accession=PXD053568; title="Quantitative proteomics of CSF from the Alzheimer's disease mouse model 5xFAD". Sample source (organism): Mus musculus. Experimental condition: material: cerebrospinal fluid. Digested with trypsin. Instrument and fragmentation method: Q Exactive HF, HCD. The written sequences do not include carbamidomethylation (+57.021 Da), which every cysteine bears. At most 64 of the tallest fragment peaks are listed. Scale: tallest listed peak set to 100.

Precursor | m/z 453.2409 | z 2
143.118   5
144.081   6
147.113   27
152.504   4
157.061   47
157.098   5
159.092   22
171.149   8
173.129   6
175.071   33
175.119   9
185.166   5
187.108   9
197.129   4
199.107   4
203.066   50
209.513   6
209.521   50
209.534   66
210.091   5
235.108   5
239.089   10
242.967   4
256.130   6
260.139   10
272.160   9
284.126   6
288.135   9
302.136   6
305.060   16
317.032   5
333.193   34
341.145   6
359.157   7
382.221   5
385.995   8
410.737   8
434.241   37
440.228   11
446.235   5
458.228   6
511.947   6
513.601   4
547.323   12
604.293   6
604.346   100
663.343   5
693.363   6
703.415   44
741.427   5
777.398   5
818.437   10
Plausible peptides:
1) SDVGITWK, probability 99%
PTMs: none; Explained intensity: 54%; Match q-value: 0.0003; Source protein: Inhibitor of carbonic anhydrase (Inhca, Q9DBD0); Location: 455-462; Taxon: Mus musculus; Order not fixed by the main ion series: none
Identified fragments: 147.113 is y1; 157.098 is internal VG; 159.092 is imm(W); 175.071 is a2; 203.066 is b2; 260.139 is internal TW-CO; 272.160 is internal GIT; 284.126 is b3-H2O; 288.135 is internal TW; 302.136 is b3; 333.193 is y2; 341.145 is b4-H2O; 359.157 is b4; 434.241 is y3; 547.323 is y4; 604.346 is y5; 703.415 is y6; 818.437 is y7